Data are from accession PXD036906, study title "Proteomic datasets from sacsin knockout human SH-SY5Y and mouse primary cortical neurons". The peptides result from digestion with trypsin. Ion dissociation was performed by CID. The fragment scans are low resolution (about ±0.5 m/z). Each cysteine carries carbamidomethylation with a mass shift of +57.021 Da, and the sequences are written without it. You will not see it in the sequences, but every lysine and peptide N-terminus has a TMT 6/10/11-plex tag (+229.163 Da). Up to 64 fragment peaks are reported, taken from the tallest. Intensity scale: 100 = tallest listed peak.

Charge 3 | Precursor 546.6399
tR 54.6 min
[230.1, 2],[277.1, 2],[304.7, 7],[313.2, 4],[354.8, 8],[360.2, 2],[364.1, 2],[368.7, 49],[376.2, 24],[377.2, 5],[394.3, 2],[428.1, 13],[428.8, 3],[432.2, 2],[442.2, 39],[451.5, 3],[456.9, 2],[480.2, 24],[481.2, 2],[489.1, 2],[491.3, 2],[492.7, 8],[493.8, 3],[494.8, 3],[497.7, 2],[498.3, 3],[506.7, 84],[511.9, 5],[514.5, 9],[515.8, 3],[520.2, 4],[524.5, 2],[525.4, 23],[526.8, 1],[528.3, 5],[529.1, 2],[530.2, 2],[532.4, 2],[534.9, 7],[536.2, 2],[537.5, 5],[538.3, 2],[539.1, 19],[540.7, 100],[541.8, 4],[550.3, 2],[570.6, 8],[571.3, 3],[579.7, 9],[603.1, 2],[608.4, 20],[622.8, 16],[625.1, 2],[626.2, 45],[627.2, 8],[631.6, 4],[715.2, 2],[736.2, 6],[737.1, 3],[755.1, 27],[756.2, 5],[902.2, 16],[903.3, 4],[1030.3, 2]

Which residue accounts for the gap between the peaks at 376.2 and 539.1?
Taking the difference yields 162.9, in agreement with tyrosine (Y), residue mass 163.1.

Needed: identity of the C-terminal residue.
The residue is lysine (K).

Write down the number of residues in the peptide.
Residues: 9.

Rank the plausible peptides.
#1 LHQQFESYK (high)

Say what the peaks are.
376.2 [y1] | 539.1 [y2] | 626.2 [y3] | 755.1 [y4] | 902.2 [y5] | 451.5 [y5(2+)] | 1030.3 [y6] | 515.8 [y6(2+)] | 579.7 [y7(2+)] | 480.2 [b2] | 736.2 [b4] | 368.7 [b4(2+)] | 442.2 [b5(2+)] | 506.7 [b6(2+)] | 631.6 [b8(2+)] | 622.8 [b8-18(2+)] | 540.7 [precursor-18(3+)] | 377.2 [y1 iso1] | 481.2 [b2 iso1] | 627.2 [y3 iso1] | 737.1 [b4 iso1] | 756.2 [y4 iso1] | 903.3 [y5 iso1]

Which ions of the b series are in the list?
b2, b4, b5, b6 and b8.

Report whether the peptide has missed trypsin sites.
Zero.